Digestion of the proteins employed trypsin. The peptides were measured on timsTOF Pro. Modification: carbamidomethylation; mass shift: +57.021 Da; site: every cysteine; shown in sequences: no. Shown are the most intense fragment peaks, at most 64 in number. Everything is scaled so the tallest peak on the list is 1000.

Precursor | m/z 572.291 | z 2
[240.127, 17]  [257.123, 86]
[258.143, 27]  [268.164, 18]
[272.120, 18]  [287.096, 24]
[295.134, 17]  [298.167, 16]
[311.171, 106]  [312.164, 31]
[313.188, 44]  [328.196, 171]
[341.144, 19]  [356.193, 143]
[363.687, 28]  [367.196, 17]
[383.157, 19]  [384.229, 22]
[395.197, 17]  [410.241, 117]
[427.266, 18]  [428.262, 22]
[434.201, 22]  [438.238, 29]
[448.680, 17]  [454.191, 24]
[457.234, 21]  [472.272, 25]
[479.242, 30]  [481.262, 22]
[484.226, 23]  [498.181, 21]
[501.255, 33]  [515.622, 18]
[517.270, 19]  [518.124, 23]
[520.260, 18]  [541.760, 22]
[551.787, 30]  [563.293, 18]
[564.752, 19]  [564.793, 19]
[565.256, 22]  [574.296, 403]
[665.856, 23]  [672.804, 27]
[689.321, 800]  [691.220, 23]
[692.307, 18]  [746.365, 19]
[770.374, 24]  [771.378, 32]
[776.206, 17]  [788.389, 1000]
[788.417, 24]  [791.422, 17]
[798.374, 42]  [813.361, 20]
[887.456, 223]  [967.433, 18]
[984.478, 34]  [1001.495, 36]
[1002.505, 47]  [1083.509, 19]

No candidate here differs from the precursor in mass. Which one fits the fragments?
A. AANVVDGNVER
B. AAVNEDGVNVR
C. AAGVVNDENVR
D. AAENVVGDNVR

A
Matching b and y ions: 9 for A, 4 for B, 3 for C and 3 for D.

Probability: 99%
Fragment ions:
517.270 → y4
574.296 → y5
689.321 → y6
788.389 → y7
887.456 → y8
1001.495 → y9
501.255 → y9 2+
257.123 → b3
356.193 → b4
770.374 → y7-H2O
984.478 → y9-NH3
438.238 → b5-NH3
328.196 → a4
563.293 → precursor-H2O 2+
287.096 → DGN internal
313.188 → NVV internal